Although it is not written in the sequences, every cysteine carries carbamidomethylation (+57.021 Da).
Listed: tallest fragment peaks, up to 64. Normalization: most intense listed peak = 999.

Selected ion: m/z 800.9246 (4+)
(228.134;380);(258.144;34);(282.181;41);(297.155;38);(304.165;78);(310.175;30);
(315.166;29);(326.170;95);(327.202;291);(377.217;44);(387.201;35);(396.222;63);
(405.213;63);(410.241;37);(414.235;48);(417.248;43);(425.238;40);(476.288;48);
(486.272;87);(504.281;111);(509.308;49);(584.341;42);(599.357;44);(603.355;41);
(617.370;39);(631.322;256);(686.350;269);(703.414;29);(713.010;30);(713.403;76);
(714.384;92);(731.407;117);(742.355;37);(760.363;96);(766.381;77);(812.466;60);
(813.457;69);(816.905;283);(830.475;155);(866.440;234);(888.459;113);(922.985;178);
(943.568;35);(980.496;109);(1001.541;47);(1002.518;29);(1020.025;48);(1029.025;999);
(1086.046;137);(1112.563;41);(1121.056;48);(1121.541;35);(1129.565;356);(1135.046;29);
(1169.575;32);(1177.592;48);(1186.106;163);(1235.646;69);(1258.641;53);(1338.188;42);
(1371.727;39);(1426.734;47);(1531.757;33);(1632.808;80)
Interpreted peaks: y5 (631.322); y6 (760.363); y7 (888.459); y8 (1001.541); y10 (1258.641); y11 (1371.727); y12 (1531.757); y12^2+ (766.381); y13 (1632.808); y13^2+ (816.905); y14^2+ (866.440); y15^2+ (922.985); y16^2+ (980.496); y17^2+ (1029.025); y17^3+ (686.350); y18^2+ (1086.046); y19^2+ (1129.565); y20^2+ (1186.106); y21^2+ (1235.646); b2 (228.134); b3 (327.202); b4 (414.235); b6 (584.341); b7 (731.407); b8 (830.475); b9 (943.568); y6-H2O (742.355); y9-NH3 (1112.563); y17-H2O^2+ (1020.025); y19-NH3^2+ (1121.056); y20-NH3^2+ (1177.592); b3-NH3 (310.175); b4-H2O (396.222); b5-H2O (509.308); b7-H2O (713.403); b7-NH3 (714.384); b8-H2O (812.466); b8-NH3 (813.457); a7 (703.414); internal-KE (258.144); internal-ISN-H2O (297.155); internal-GFV (304.165); internal-ISN (315.166); internal-PDL (326.170); internal-SLGF (405.213); internal-LGFV (417.248); internal-PDLV (425.238)
Top candidate: NLVSLGFVISNPDLVTCLEQIKEPCNLK
Match probability: 99%
Modifications: only the fixed ones
Elemental formula: C141H234N36O44S2
Monoisotopic mass: 3199.6621 Da
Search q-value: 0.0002
Source protein: Zinc finger protein 595 (ZNF595, Q8IYB9)
Measured neutral mass: 3199.669 Da

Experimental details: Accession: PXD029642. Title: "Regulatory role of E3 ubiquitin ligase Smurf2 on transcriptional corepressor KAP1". Sample: Homo sapiens. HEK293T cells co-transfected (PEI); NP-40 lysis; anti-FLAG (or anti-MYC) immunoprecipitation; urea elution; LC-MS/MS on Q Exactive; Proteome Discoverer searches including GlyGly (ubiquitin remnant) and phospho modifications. Sample conditions: strain: HEK293T; material: cells; genotype: FLAG-KAP1 overexpression. The peptides result from digestion with trypsin. Fragmentation: HCD; instrument: Q Exactive.